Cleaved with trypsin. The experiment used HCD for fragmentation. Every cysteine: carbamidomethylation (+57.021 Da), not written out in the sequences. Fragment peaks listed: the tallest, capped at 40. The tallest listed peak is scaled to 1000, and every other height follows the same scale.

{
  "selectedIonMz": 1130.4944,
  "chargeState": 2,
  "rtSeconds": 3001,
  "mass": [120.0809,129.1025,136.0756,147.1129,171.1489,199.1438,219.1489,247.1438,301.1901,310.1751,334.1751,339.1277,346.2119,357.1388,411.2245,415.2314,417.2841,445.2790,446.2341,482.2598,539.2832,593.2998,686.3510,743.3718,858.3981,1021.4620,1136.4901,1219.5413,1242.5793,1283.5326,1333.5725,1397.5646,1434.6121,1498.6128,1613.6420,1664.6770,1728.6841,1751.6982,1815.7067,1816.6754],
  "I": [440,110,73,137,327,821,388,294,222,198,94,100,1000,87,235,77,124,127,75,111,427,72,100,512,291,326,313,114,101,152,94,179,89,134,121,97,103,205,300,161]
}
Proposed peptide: VVFVSDDTNM[+15.9949]DYDGFGATYK
Conf.: firm, 99%
Other contenders: none found
Modified residues: oxidation on M10
Molecular formula: C100H142N22O36S
Precursor error: +2.9 ppm
Intensity explained: 88%
Cleavages seen: 17 of 19
Measured neutral mass: 2258.974 Da
Stretches of unproven order: S5-D6
Explained peaks: 147.1129 -> y(1); 310.1751 -> y(2); 411.2245 -> y(3); 482.2598 -> y(4); 539.2832 -> y(5); 686.3510 -> y(6); 743.3718 -> y(7); 858.3981 -> y(8); 1021.4620 -> y(9); 1136.4901 -> y(10); 1283.5326 -> y(11); 1397.5646 -> y(12); 1498.6128 -> y(13); 1613.6420 -> y(14); 1815.7067 -> y(16); 199.1438 -> b(2); 346.2119 -> b(3); 445.2790 -> b(4); 129.1025 -> y(1)-H2O; 1333.5725 -> y(12)-CH4SO; 1434.6121 -> y(13)-CH4SO; 1664.6770 -> y(15)-CH4SO; 1751.6982 -> y(16)-CH4SO; 171.1489 -> a(2); 417.2841 -> a(4); 219.1489 -> VF-CO internal; 247.1438 -> VF internal; 334.1751 -> FVS internal; 120.0809 -> imm F; 136.0756 -> imm Y